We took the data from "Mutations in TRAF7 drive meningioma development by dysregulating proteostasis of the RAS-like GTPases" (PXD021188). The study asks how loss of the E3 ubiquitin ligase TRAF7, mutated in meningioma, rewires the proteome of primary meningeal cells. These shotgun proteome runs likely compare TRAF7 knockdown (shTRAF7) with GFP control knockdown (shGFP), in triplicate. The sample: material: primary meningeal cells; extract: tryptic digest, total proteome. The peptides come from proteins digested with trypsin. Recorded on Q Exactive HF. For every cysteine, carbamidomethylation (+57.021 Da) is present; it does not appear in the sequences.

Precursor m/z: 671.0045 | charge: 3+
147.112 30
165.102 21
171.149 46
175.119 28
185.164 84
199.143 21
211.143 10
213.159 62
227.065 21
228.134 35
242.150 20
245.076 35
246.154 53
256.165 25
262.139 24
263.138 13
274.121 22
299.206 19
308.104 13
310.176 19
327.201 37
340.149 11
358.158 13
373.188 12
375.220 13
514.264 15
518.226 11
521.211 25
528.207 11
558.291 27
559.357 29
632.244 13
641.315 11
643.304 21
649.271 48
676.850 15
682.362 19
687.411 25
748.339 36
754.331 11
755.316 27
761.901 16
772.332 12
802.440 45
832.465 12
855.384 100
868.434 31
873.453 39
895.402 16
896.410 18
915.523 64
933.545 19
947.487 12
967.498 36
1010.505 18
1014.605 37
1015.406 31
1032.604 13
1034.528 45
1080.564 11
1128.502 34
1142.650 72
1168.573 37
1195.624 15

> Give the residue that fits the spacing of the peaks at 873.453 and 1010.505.
A residue mass of 137.059, that of histidine (H), matches the observed gap of 137.052.

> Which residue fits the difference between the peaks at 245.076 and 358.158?
Gap: 113.082 | Match: leucine or isoleucine (L/I) | Residue mass: 113.084

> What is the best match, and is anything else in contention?
1. EDLMGLAIGTHGSNIQQAR (0.99)

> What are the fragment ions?
175.119 (y1), 227.065 (b2-H2O), 245.076 (b2), 246.154 (y2), 340.149 (b3-H2O), 358.158 (b3), 528.207 (b5-H2O), 676.850 (y13++), 761.901 (y15++), 873.453 (y8), 1010.505 (y9), 1168.573 (y11)
Probable second peptide in the scan: VVGAVIDQGLITR (2+, m/z 670.90): 199.143 (b2), 256.165 (b3), 327.201 (b4), 687.411 (y6), 802.440 (y7), 915.523 (y8), 1142.650 (y11)